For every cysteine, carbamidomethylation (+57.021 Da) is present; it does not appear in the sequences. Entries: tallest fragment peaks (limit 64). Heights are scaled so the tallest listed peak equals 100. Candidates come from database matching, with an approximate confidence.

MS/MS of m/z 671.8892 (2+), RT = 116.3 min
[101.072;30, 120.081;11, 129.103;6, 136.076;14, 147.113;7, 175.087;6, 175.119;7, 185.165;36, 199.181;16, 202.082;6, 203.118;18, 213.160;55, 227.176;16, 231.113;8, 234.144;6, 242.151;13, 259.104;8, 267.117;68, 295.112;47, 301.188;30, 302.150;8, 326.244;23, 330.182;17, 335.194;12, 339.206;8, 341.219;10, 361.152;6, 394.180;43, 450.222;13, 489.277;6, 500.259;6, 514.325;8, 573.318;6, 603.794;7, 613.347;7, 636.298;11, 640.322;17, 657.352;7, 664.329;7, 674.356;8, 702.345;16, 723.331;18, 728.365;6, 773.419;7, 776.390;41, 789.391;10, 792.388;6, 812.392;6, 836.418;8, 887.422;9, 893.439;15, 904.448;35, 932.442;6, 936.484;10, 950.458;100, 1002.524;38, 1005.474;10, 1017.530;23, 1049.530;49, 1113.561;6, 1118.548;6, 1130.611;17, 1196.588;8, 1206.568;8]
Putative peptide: VLLLQGTESLNR
Chance of being right: 99%
Close rivals: -
Mods: none
Calculated mass: 1341.7616 Da
Mass error: +1.7 ppm
Cleavages seen: 6 of 11
From protein: Vesicle transport through interaction with t-SNAREs homolog 1B (VTI1B, E1BUX5)
Protein's organism: Gallus gallus
Measured neutral mass: 1341.764 Da
Residues the ladder does not order: V1-L2, G6-E8, S9-N11
Annotated peaks:
m/z 101.072: imm. Q
m/z 175.119: y(1)
m/z 185.165: a(2)
m/z 213.160: b(2)
m/z 326.244: b(3)
m/z 489.277: y(4)
m/z 500.259: y(9)-H2O(2+)
m/z 613.347: y(11)-H2O(2+)
m/z 702.345: y(6)-NH3
m/z 776.390: y(7)
m/z 887.422: y(8)-NH3
m/z 904.448: y(8)
m/z 1017.530: y(9)
m/z 1130.611: y(10)
Looks chimeric with: M[Oxidation]FVGGLSWDTSK (2+), giving y(1) 147.113, y(2) 234.144, b(2) 295.112, y(3) 335.194, b(3) 394.180, y(4) 450.222, y(5) 636.298, y(6) 723.331, y(7) 836.418, y(8) 893.439, y(9) 950.458, y(10) 1049.530, y(11) 1196.588

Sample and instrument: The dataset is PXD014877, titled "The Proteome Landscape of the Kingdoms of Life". Conditions of this sample: organism: Gallus gallus; fraction: high-pH fraction 7. The digestion used trypsin. Spectra were acquired by HCD fragmentation; the instrument was Q Exactive.